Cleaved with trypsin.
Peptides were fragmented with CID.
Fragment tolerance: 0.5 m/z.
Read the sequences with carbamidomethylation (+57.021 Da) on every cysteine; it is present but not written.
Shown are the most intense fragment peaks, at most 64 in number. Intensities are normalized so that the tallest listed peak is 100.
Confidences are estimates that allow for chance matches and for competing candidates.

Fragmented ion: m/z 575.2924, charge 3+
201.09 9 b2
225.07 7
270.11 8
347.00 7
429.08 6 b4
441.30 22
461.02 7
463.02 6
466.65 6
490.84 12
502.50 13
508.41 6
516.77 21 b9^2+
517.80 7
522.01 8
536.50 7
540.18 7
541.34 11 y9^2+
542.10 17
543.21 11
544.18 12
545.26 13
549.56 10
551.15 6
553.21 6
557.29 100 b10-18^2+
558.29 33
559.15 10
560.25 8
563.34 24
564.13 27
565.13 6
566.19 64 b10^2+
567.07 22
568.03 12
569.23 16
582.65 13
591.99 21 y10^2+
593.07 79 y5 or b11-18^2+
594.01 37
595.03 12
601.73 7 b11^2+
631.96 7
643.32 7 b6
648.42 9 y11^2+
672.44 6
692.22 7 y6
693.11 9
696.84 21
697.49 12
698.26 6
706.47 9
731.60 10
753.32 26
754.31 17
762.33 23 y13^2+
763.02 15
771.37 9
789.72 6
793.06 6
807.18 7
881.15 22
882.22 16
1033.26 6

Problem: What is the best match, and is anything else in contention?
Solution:
1) SLLDLTCQTVADM[Oxidation]IK, firm, 99%

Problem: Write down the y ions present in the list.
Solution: y6, y9, y10, y11 and y13.

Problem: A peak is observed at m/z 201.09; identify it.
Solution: m/z 201.09 is b2: the first 2 residues (SL), charge 1+.

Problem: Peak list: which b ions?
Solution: b2, b4, b6, b9, b10 and b11.

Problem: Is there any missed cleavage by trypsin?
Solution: Missed cleavages: none.